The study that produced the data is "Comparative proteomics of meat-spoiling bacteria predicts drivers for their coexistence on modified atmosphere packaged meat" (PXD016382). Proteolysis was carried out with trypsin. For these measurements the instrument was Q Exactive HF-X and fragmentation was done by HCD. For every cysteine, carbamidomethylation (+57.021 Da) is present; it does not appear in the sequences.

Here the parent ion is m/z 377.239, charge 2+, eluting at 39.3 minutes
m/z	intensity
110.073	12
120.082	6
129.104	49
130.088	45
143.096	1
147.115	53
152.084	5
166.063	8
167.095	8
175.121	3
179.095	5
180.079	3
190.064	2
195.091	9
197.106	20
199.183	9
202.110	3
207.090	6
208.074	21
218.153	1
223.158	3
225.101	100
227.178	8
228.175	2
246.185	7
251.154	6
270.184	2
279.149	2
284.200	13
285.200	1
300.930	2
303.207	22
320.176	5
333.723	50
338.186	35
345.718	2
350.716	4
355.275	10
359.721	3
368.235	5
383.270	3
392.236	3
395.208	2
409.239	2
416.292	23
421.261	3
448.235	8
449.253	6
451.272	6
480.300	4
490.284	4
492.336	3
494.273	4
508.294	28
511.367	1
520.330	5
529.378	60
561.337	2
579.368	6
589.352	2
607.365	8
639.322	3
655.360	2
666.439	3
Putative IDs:
1. THAAIIK (confidence 35%)
Assignments: 110.07 = imm. H, 130.09 = y1-NH3, 147.12 = y1, 368.24 = prec-H2O^2, 494.27 = b5, 589.35 = b6-H2O, 607.37 = b6